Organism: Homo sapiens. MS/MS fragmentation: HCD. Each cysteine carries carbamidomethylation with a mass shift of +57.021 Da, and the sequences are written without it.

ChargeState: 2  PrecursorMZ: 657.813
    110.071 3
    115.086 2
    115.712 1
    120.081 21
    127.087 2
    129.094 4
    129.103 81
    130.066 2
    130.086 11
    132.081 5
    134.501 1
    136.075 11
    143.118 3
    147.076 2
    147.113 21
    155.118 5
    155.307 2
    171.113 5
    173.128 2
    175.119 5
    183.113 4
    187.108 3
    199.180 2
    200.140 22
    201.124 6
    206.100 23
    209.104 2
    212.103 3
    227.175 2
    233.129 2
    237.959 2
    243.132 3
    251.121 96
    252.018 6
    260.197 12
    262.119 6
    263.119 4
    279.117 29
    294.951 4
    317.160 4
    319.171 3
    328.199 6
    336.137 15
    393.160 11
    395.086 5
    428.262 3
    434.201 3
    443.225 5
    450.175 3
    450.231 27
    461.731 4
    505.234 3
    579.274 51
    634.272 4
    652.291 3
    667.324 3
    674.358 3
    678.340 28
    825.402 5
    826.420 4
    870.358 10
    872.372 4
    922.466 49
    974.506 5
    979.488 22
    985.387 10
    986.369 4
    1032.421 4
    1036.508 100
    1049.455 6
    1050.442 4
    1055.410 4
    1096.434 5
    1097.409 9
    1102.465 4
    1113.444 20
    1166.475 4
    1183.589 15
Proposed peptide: MFGGPFVESSTR
Reliability: secure, 99%
Competing matches: none in contention
Formula: C58H87N15O18S; Cleavages seen: 9 of 11; From protein: Rho-related BTB domain-containing protein 2 (RHOBTB2, Q9BYZ6); Position in protein: 528-539; Protein's organism: Homo sapiens; Residues whose order the peaks leave open: S9-T11
Ion assignments: Imm-F (120.081), y1 (175.119), int GGP (212.103), a2 (251.121), int FGG (262.119), b2 (279.117), b3 (336.137), b4 (393.160), y4 (450.231), y8++ (461.731), y5 (579.274), y6 (678.340), y7 (825.402), y8 (922.466), y9 (979.488), y10 (1036.508), y11 (1183.589)